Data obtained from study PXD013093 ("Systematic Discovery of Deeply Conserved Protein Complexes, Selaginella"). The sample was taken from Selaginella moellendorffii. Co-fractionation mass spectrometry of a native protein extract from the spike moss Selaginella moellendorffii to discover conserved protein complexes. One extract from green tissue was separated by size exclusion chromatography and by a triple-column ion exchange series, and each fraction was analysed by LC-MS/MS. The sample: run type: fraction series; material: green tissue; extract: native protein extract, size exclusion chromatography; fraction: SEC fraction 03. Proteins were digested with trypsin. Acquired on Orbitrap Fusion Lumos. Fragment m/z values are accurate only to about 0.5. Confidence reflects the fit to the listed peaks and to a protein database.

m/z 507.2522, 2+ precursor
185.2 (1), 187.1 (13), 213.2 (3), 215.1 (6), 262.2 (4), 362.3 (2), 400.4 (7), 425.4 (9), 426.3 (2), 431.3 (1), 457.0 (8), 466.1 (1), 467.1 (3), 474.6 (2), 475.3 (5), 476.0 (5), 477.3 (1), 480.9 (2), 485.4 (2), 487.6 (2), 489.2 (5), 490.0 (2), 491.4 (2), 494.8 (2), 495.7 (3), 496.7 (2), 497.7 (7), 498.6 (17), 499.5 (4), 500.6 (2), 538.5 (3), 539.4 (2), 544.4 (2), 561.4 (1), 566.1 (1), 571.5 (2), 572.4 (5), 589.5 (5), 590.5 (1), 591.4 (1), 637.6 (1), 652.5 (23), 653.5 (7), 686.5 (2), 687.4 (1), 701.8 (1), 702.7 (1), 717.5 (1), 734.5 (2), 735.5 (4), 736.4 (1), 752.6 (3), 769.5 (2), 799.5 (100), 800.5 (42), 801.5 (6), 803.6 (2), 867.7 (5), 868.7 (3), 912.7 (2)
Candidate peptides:
1. TLM(ox)NLYDK	high
PTMs: oxidation on M3; Monoisotopic mass: 1012.4899 Da; Precursor mass error: -0.1 ppm; Backbone bonds with an ion: 7 of 7; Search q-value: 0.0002; Protein match: Gamma carbonic anhydrase (SELMODRAFT_145865, D8RCC3); Species: Selaginella moellendorffii; Neutral mass: 1012.490 Da
Fragment matches:
187.1,a2
215.1,b2
262.2,y2
362.3,b3
400.4,y6(2+)
425.4,y3
426.3,y3 isotope
457.0,y7(2+)
498.6,prec-18(2+)
538.5,y4
571.5,b5-18
572.4,b5-17
589.5,b5
590.5,b5 isotope
652.5,y5
653.5,y5 isotope
735.5,b6-17
736.4,b6-17 isotope
752.6,b6
799.5,y6
800.5,y6 isotope
867.7,b7
868.7,b7 isotope